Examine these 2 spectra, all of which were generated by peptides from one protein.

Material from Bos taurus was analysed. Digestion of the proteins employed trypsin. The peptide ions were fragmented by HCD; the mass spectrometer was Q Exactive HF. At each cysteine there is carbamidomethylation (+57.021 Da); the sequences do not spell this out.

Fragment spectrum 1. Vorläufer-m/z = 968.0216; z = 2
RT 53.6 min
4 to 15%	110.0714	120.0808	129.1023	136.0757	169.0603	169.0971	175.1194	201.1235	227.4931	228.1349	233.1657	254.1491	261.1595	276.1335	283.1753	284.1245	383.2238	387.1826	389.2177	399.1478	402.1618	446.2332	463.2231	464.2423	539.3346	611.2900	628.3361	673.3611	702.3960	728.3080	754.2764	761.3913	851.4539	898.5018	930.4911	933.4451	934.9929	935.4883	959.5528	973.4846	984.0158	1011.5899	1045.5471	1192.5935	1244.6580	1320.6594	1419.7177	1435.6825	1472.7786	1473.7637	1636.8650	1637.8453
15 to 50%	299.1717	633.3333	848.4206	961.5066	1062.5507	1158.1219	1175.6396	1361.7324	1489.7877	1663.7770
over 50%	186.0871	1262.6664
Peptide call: GQLFQVSLTLSQGLSSGGR, 99%
Assigned peaks: y1 +R 175.1194; y5 463.2231; y7 +GL 633.3333; y8 +Q 761.3913; y9 +S 848.4206; y10 +L 961.5066; y11 +T 1062.5507; y12 +L 1175.6396; y13 +S 1262.6664; y14 +V 1361.7324; y15 +Q 1489.7877; y16 +F 1636.8650; b2 +GQ 186.0871; b3 +L 299.1717; b4 +F 446.2332; b6 +QV 673.3611; y13-H2O 1244.6580; y15-NH3 1472.7786; y18-H2O^2 930.4911; b2-NH3 169.0603; internal-SL 201.1235; internal-QV 228.1349; internal-LF-CO 233.1657; internal-LF 261.1595; internal-FQ 276.1335; internal-QLF 389.2177; F immonium 120.0808

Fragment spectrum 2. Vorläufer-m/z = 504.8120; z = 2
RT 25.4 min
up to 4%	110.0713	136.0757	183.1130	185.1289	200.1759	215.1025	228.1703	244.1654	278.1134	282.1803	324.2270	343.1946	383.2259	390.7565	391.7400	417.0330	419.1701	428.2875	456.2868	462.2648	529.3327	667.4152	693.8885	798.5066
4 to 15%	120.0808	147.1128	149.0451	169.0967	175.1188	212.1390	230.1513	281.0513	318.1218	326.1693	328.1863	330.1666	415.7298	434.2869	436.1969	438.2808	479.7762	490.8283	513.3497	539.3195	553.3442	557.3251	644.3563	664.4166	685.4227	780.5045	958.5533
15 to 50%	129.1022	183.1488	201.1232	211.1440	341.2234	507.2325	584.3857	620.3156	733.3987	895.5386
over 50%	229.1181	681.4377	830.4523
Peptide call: IDVPALRPK, 99%
Assigned peaks: y1 +K 147.1128; y2 +P 244.1654; y4 +LR 513.3497; y5 +A 584.3857; y6 +P 681.4377; y6^2 341.2234; y7 +V 780.5045; y7^2 390.7565; y8 +D 895.5386; b2 +ID 229.1181; b3 +V 328.1863; y1-H2O 129.1022; y6-NH3 664.4166; a2 201.1232; internal-PAL 282.1803; internal-PALR 438.2808

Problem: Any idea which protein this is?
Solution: Protein-glutamine gamma-glutamyltransferase E (TGM3, A6QP57).

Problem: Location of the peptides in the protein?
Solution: GQLFQVSLTLSQGLSSGGR (33-51), IDVPALRPK (642-650).

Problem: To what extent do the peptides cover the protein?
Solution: Coverage = 28/691 residues = 4%.